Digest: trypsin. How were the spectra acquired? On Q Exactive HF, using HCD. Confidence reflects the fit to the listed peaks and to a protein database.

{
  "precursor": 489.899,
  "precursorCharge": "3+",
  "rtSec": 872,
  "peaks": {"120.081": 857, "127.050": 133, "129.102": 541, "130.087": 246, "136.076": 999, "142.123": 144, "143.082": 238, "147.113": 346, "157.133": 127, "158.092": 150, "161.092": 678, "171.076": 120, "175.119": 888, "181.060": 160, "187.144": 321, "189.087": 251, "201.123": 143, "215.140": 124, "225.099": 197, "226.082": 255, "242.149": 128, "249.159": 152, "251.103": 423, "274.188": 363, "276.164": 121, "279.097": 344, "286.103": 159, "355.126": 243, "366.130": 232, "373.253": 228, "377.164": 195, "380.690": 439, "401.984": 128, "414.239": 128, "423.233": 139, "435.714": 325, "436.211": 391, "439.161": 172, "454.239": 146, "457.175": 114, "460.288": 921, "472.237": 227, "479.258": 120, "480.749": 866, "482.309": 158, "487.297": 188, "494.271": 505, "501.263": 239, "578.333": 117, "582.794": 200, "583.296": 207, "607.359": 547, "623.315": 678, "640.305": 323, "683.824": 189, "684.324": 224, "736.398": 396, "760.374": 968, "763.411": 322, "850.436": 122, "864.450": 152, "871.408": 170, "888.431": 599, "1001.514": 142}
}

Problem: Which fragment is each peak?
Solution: 175.119 -> y(1), 276.164 -> y(2), 423.233 -> y(3), 494.271 -> y(4), 623.315 -> y(5), 760.374 -> y(6), 380.690 -> y(6)++, 888.431 -> y(7), 1001.514 -> y(8), 501.263 -> y(8)++, 582.794 -> y(9)++, 640.305 -> y(10)++, 683.824 -> y(11)++, 189.087 -> b(2), 158.092 -> y(1)-NH3, 871.408 -> y(7)-NH3, 435.714 -> y(7)-H2O++, 436.211 -> y(7)-NH3++, 171.076 -> b(2)-H2O, 286.103 -> b(3)-H2O, 161.092 -> a(2), 242.149 -> int(LQ), 251.103 -> int(DY-CO), 279.097 -> int(DY), 366.130 -> int(SDY), 120.081 -> immonium F, 136.076 -> immonium Y, 583.296 -> y(9)++ 13C, 684.324 -> y(11)++ 13C

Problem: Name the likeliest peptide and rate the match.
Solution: {"TSDYLQHEAFTR": "almost certain, 99%"}

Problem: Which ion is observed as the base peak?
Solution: The annotation at m/z 136.076 is immonium Y, which stands for the immonium ion of tyrosine.

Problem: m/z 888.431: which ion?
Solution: Ion: y(7). m/z: 888.431. Corresponds to the last 7 residues (QHEAFTR), charge 1+.